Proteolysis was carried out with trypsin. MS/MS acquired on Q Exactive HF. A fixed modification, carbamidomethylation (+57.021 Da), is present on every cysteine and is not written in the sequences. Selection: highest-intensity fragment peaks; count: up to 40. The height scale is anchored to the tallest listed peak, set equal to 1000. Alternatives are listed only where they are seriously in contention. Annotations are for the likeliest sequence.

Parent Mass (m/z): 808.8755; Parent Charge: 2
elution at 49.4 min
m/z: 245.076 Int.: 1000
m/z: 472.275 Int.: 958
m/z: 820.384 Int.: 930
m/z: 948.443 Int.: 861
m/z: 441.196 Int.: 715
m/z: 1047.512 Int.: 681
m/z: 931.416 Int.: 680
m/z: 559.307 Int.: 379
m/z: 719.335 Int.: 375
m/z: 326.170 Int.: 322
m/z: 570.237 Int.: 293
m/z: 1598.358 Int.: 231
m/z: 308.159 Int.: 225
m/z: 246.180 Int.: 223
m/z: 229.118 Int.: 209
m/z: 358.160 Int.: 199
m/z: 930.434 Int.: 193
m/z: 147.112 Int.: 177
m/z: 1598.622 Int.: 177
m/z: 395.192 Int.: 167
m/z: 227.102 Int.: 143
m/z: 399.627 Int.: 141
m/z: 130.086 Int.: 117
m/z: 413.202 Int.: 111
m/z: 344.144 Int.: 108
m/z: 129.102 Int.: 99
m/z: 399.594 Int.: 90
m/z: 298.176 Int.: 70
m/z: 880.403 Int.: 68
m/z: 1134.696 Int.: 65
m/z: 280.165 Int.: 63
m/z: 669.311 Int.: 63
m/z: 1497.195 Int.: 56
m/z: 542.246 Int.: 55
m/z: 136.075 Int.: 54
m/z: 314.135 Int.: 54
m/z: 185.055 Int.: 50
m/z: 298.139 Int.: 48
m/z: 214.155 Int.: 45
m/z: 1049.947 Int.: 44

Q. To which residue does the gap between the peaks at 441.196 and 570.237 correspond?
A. Gap: 129.041 | Match: glutamate (E) | Residue mass: 129.043

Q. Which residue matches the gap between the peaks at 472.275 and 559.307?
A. For a gap of 87.032, the match is serine (S), with residue mass 87.032.

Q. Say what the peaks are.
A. 129.102 is y1-H2O | 130.086 is y1-NH3 | 147.112 is y1 | 227.102 is int. PE | 229.118 is int. ID | 245.076 is int. DE | 246.180 is y2 | 298.176 is a3 | 308.159 is b3-H2O | 314.135 is int. SPE | 326.170 is b3 | 344.144 is int. DEV | 358.160 is int. IDE | 413.202 is a4 | 441.196 is b4 | 472.275 is y4 | 542.246 is a5 | 559.307 is y5 | 570.237 is b5 | 669.311 is b6 | 719.335 is y6 | 820.384 is y7 | 880.403 is b8-H2O | 930.434 is y8-H2O | 931.416 is y8-NH3 | 948.443 is y8 | 1047.512 is y9

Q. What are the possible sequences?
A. (pyro)-QTIDEVQTCSPEVK
Chance of being right: 0.99

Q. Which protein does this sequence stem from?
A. Rna-binding ras-gap sh3 binding protein related (A0A3Q0KDZ3), residues 198 to 211 (other genes whose proteins hold it: 1).